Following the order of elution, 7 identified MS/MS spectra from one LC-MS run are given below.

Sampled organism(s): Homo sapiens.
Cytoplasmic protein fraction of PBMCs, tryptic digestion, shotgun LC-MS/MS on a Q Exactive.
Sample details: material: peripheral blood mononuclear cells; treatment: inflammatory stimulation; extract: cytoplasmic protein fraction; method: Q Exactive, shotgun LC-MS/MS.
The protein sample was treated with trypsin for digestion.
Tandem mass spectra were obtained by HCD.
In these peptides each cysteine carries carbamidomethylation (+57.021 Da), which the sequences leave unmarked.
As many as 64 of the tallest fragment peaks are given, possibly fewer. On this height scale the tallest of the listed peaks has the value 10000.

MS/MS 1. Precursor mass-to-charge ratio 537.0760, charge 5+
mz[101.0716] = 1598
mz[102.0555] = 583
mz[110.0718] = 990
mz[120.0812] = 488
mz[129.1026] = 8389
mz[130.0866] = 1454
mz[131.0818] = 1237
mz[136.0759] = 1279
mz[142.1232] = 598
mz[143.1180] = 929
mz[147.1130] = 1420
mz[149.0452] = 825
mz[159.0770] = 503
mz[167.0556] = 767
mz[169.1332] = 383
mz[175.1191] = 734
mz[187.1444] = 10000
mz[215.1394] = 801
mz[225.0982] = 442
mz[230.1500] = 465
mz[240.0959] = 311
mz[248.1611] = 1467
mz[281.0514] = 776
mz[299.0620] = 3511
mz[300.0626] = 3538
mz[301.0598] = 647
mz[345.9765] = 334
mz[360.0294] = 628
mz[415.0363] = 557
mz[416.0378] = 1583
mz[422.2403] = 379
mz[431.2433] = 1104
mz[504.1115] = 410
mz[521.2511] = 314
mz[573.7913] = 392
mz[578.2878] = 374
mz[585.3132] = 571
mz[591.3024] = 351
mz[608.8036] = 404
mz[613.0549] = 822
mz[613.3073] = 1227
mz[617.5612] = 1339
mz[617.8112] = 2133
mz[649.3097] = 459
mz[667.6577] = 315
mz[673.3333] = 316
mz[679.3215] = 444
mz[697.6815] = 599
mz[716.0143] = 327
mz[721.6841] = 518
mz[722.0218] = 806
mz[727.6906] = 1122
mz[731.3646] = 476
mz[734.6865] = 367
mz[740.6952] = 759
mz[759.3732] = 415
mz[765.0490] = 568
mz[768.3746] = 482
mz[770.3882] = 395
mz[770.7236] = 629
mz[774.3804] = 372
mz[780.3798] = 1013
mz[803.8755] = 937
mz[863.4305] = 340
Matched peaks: 147.1130 (y1), 248.1611 (y2), 431.2433 (y7++), 673.3333 (y17+++), 727.6906 (y18+++), 770.3882 (y19+++), 215.1394 (b2), 129.1026 (y1-H2O), 130.0866 (y1-NH3), 230.1500 (y2-H2O), 422.2403 (y7-H2O++), 187.1444 (a2), 102.0555 (E immonium), 136.0759 (Y immonium), 770.7236 (y19+++ isotope)
Sequence: TISAKYAEERDRAEAEAREKETK
Posterior probability: 90%
Modifications: none; Molecular formula: C111H185N35O42; Precursor error: +0.7 ppm; Cleavages seen: 7 of 22; Observed mass: 2680.344 Da

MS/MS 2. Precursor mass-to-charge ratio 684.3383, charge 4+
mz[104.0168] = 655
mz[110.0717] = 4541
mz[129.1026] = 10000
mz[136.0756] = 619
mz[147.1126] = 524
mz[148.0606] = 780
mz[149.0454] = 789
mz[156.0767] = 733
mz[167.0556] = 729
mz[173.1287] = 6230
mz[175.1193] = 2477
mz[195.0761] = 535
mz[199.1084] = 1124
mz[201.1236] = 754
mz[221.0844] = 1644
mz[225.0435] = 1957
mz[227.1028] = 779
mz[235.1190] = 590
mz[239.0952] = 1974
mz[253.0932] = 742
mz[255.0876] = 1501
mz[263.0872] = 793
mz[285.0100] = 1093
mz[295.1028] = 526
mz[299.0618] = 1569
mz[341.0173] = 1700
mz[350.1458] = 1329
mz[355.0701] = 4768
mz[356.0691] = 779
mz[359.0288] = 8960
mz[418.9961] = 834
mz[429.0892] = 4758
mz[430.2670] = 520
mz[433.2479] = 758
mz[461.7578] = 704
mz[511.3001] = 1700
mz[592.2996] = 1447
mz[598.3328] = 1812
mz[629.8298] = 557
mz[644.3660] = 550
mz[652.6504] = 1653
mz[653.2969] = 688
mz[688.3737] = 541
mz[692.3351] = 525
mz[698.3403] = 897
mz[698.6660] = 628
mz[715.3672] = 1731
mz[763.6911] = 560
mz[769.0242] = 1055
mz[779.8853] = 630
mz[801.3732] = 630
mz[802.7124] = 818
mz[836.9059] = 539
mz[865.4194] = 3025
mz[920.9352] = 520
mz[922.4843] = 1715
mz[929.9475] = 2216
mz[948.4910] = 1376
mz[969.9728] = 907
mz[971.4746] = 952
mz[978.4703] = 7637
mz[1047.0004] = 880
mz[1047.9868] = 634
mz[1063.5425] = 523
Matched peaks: 175.1193 (y1), 688.3737 (y8), 948.4910 (y10), 629.8298 (y13++), 715.3672 (y15++), 779.8853 (y16++), 836.9059 (y17++), 865.4194 (y18++), 929.9475 (y19++), 978.4703 (y20++), 652.6504 (y20+++), 1047.0004 (y21++), 698.3403 (y21+++), 769.0242 (y23+++), 802.7124 (y24+++), 201.1236 (b2), 430.2670 (b4), 653.2969 (b12++), 763.6911 (b23+++), 920.9352 (y19-H2O++), 173.1287 (a2), 350.1458 (PDH internal), 110.0717 (H immonium), 136.0756 (Y immonium)
Sequence: SLKTPDHPEGNEGNGPRPYGGGAASLR
Posterior probability: 99%
Modifications: none; Molecular formula: C115H180N38O40; Precursor error: +0.8 ppm; Cleavages seen: 15 of 26; Observed mass: 2733.324 Da

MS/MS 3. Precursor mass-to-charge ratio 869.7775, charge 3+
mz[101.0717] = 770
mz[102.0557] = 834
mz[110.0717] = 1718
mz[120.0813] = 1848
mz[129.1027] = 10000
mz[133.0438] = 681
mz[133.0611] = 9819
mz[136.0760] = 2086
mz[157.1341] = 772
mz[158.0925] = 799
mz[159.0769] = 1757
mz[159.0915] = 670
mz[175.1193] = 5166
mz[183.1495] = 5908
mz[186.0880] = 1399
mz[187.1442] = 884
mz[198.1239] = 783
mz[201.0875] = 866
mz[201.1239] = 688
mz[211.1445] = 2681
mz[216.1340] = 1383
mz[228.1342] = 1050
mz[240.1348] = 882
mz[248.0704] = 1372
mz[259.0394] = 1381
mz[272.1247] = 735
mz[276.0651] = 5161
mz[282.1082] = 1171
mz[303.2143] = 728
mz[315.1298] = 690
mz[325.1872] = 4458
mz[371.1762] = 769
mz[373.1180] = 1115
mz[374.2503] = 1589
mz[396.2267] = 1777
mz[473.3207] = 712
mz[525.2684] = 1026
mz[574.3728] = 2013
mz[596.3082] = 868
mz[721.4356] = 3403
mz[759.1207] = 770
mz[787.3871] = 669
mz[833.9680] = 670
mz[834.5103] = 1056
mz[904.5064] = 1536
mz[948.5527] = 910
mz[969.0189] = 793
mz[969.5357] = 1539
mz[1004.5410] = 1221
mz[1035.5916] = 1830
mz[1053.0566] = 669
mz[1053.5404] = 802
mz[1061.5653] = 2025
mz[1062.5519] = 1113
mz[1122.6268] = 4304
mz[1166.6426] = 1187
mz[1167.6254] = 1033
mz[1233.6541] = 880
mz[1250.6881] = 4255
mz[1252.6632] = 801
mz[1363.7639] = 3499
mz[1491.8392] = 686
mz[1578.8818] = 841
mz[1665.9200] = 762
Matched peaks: 175.1193 (y1), 303.2143 (y2), 374.2503 (y3), 473.3207 (y4), 574.3728 (y5), 721.4356 (y6), 834.5103 (y7), 948.5527 (y8), 1035.5916 (y9), 1122.6268 (y10), 1250.6881 (y11), 1363.7639 (y12), 1491.8392 (y13), 1578.8818 (y14), 1665.9200 (y15), 904.5064 (y17++), 969.0189 (y18++), 1004.5410 (y19++), 1061.5653 (y20++), 1166.6426 (y22++), 276.0651 (b2), 373.1180 (b3), 158.0925 (y1-NH3), 1233.6541 (y11-NH3), 1053.0566 (y20-NH3++), 248.0704 (a2), 159.0769 (AS internal), 183.1495 (PL-CO internal), 186.0880 (NA internal), 198.1239 (SK-H2O internal), 201.0875 (AE internal), 201.1239 (TV internal), 211.1445 (PL internal), 216.1340 (SK internal), 228.1342 (LN internal), 272.1247 (AEA internal), 315.1298 (NAE internal), 325.1872 (PLN internal), 371.1762 (CPL internal), 396.2267 (PLNA internal), 525.2684 (PLNAE internal), 596.3082 (PLNAEA internal), 101.0717 (Q immonium), 102.0557 (E immonium), 120.0813 (F immonium), 133.0438 (C(cam) immonium)
Sequence: DCPLNAEAASSKLQSSNIFTVAKR
Posterior probability: 99%
Modifications: only the fixed ones; Molecular formula: C110H183N33O38S; Precursor error: -0.6 ppm; Cleavages seen: 21 of 23; Observed mass: 2606.311 Da

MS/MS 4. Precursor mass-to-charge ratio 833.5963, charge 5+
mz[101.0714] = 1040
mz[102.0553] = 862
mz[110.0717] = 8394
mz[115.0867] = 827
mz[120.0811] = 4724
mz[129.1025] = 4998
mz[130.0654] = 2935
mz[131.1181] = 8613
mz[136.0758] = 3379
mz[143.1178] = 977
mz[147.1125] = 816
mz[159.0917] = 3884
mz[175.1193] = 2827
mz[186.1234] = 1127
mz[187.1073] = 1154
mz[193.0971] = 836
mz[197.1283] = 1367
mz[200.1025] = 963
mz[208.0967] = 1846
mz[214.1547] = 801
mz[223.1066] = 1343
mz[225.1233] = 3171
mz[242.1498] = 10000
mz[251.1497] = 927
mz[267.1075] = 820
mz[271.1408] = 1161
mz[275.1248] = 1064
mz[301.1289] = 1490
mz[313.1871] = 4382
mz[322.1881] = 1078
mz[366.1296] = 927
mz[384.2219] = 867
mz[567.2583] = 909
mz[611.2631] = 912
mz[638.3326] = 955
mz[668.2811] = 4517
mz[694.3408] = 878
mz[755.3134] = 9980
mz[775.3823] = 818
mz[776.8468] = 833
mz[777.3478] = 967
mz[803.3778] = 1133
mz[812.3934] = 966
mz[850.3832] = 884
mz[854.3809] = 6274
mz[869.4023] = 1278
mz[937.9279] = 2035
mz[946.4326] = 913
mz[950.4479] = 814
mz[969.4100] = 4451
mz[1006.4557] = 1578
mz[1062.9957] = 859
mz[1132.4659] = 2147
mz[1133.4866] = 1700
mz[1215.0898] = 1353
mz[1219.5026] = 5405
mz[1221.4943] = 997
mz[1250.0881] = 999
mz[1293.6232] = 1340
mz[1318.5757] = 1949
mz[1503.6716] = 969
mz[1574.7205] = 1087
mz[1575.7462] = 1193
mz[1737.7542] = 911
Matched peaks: 175.1193 (y1), 611.2631 (y4), 668.2811 (y5), 755.3134 (y6), 854.3809 (y7), 969.4100 (y8), 1132.4659 (y9), 1219.5026 (y10), 1318.5757 (y11), 1503.6716 (y13), 1574.7205 (y14), 869.4023 (y15++), 937.9279 (y16++), 1006.4557 (y17++), 1062.9957 (y18++), 1250.0881 (y22++), 1293.6232 (y23++), 242.1498 (b2), 313.1871 (b3), 384.2219 (b4), 225.1233 (b2-NH3), 214.1547 (a2), 186.1234 (GK internal), 187.1073 (VS internal), 200.1025 (QA internal), 251.1497 (IH internal), 267.1075 (HE internal), 271.1408 (QAA internal), 275.1248 (HH internal), 301.1289 (HY internal), 366.1296 (SYD internal), 101.0714 (Q immonium), 102.0553 (E immonium), 110.0717 (H immonium), 120.0811 (F immonium), 136.0758 (Y immonium), 159.0917 (W immonium)
Sequence: LQAAVGTHEHFNSWSAGFVIHHYAGKVSYDVSGFCER
Posterior probability: 99%
Modifications: only the fixed ones; Molecular formula: C188H267N53O54S; Precursor error: -1.1 ppm; Cleavages seen: 20 of 36; Observed mass: 4162.945 Da

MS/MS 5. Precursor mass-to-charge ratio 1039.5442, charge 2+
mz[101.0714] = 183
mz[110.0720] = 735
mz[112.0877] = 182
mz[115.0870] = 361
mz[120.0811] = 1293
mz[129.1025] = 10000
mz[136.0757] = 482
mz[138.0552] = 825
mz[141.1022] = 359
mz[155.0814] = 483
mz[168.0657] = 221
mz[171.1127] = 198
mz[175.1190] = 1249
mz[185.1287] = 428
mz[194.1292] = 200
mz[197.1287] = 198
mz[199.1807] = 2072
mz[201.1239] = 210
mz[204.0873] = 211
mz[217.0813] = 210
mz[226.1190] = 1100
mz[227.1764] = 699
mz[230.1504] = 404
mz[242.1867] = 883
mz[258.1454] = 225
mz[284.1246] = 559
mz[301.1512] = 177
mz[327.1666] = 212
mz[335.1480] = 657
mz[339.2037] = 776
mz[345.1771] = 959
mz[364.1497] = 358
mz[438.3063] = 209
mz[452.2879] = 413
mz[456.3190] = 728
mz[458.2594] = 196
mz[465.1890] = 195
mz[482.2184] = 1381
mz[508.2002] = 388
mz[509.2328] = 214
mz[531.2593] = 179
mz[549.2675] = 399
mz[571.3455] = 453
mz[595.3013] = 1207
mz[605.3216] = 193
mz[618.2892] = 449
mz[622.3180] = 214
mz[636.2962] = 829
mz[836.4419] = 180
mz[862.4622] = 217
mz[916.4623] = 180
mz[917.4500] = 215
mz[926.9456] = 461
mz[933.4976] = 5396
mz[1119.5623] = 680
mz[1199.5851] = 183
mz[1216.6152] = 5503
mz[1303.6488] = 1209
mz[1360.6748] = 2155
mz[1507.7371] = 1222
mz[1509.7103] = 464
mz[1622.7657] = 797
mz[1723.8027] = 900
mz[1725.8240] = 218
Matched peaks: 175.1190 (y1), 335.1480 (y2), 482.2184 (y3), 595.3013 (y4), 836.4419 (y6), 933.4976 (y7), 1119.5623 (y9), 1216.6152 (y10), 1303.6488 (y11), 1360.6748 (y12), 1507.7371 (y13), 1622.7657 (y14), 1723.8027 (y15), 227.1764 (b2), 456.3190 (b4), 571.3455 (b5), 862.4622 (b8), 465.1890 (y3-NH3), 1199.5851 (y10-NH3), 917.4500 (y16-H2O++), 438.3063 (b4-H2O), 199.1807 (a2), 155.0814 (PG internal), 217.0813 (TD internal), 226.1190 (PQ internal), 230.1504 (KT internal), 242.1867 (IK internal), 284.1246 (PGE internal), 327.1666 (KTD-H2O internal), 339.2037 (PQI internal), 345.1771 (KTD internal), 364.1497 (TDF internal), 452.2879 (PQII internal), 458.2594 (IKTD internal), 509.2328 (PGEPQ internal), 622.3180 (PGEPQI internal), 101.0714 (Q immonium), 112.0877 (R-NH3 immonium), 120.0811 (F immonium)
Sequence: IIKTDFGSPGEPQIIFCR
Posterior probability: 99%
Modifications: only the fixed ones; Molecular formula: C94H148N24O27S; Precursor error: +3.5 ppm; Cleavages seen: 14 of 17; Observed mass: 2077.074 Da

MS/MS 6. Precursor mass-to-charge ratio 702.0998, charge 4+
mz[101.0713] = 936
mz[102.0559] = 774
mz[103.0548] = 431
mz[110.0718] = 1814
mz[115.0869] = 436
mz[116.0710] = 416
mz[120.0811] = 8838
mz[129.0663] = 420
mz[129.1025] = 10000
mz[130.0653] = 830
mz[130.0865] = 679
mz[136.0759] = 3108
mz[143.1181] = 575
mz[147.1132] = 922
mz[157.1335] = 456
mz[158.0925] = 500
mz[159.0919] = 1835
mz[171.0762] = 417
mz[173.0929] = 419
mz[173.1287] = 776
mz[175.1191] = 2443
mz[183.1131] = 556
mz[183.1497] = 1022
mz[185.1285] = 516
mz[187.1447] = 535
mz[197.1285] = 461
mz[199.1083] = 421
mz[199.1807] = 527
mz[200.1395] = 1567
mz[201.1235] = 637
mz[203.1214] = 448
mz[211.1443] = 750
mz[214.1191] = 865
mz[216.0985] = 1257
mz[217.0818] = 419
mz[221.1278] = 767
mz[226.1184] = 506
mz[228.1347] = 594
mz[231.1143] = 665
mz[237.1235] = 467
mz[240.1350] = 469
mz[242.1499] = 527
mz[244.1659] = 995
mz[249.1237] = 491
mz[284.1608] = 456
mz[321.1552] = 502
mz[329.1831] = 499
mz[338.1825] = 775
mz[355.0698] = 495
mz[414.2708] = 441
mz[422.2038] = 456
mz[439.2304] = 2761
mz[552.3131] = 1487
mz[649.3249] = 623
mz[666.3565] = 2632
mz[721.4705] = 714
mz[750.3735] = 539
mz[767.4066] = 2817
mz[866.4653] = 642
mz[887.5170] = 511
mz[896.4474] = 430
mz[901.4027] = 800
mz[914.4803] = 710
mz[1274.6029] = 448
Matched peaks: 175.1191 (y1), 338.1825 (y2), 439.2304 (y3), 552.3131 (y4), 666.3565 (y5), 767.4066 (y6), 914.4803 (y7), 200.1395 (b2), 158.0925 (y1-NH3), 321.1552 (y2-NH3), 422.2038 (y3-NH3), 649.3249 (y5-NH3), 750.3735 (y6-NH3), 183.1131 (b2-NH3), 173.0929 (TA internal), 183.1497 (PL-CO internal), 211.1443 (PL internal), 216.0985 (TN internal), 217.0818 (DT internal), 221.1278 (TF-CO internal), 228.1347 (NI internal), 231.1143 (TF-H2O internal), 249.1237 (TF internal), 329.1831 (KEA internal), 102.0559 (E immonium), 120.0811 (F immonium), 136.0759 (Y immonium), 159.0919 (W immonium)
Sequence: AKWDTANNPLYKEATSTFTNITYR
Posterior probability: 90%
Modifications: none; Molecular formula: C126H189N33O40; Precursor error: -2.4 ppm; Cleavages seen: 8 of 23; Observed mass: 2804.370 Da

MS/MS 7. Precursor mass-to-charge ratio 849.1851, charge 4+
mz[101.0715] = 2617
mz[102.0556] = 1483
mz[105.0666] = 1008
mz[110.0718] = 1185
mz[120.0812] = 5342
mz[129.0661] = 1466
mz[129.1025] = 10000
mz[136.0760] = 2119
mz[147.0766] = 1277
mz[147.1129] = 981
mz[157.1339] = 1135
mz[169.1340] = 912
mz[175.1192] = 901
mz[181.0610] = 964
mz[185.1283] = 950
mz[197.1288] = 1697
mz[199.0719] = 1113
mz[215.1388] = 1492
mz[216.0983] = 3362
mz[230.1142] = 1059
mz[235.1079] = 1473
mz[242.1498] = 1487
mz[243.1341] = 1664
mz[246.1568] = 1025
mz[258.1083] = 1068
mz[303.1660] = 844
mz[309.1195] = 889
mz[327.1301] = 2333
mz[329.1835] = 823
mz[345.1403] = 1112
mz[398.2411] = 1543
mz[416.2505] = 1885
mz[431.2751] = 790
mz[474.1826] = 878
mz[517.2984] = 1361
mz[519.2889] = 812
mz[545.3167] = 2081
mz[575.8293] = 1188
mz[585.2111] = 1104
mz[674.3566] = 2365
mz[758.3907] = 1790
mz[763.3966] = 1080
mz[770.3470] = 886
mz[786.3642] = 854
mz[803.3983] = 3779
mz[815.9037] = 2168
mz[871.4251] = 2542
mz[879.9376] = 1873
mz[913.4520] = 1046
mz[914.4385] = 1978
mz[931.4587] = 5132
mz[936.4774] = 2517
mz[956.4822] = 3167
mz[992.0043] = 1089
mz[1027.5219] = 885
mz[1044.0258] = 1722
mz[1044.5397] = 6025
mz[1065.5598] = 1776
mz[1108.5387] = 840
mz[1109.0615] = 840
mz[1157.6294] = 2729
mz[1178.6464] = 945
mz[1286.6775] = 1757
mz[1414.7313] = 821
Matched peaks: 147.1129 (y1), 431.2751 (y3), 545.3167 (y4), 674.3566 (y5), 803.3983 (y6), 931.4587 (y7), 1044.5397 (y8), 1157.6294 (y9), 1286.6775 (y10), 1414.7313 (y11), 758.3907 (y12++), 815.9037 (y13++), 879.9376 (y14++), 936.4774 (y15++), 1044.0258 (y17++), 1108.5387 (y18++), 303.1660 (b3), 416.2505 (b4), 517.2984 (b5), 1065.5598 (b10), 1178.6464 (b11), 129.1025 (y1-H2O), 786.3642 (y6-NH3), 913.4520 (y7-H2O), 914.4385 (y7-NH3), 1027.5219 (y8-NH3), 871.4251 (y14-NH3++), 992.0043 (y16-NH3++), 398.2411 (b4-H2O), 147.0766 (a2), 157.1339 (AL-CO internal), 185.1283 (AL internal), 197.1288 (LT-H2O internal), 215.1388 (LT internal), 216.0983 (SQ internal), 230.1142 (TQ internal), 235.1079 (FS internal), 242.1498 (QL internal), 243.1341 (LE internal), 258.1083 (QE internal), 327.1301 (ESQ-H2O internal), 329.1835 (SQL internal), 345.1403 (ESQ internal), 474.1826 (DTQE internal), 101.0715 (Q immonium), 102.0556 (E immonium), 120.0812 (F immonium)
Sequence: SSKLTKDFSALESQLQDTQELLQEENRQK
Posterior probability: 99%
Modifications: none; Molecular formula: C143H237N41O54; Precursor error: +1.6 ppm; Cleavages seen: 20 of 28; Observed mass: 3392.711 Da